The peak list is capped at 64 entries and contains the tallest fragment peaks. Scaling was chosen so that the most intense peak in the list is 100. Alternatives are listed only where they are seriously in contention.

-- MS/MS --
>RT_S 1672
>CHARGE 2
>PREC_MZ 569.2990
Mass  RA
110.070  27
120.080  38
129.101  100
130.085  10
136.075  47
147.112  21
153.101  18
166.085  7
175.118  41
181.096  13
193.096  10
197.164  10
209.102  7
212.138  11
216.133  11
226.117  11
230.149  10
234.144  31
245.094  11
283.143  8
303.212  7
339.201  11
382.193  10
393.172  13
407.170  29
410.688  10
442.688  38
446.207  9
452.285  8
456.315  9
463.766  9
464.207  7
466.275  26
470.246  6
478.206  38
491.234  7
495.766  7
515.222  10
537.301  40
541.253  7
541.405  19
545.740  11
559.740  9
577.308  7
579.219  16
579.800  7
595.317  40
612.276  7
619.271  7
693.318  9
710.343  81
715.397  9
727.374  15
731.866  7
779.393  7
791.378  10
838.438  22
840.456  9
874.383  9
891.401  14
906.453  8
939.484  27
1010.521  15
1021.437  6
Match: none found
Observed mass: 1136.583 Da

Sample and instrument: Sample species: Flavobacterium johnsoniae UW101. Sample details: strain: UW101; material: soluble fraction; extract: SDS-PAGE gel bands, trypsin digest. Proteolytic enzyme: trypsin. Analysis was carried out on Orbitrap Fusion Lumos.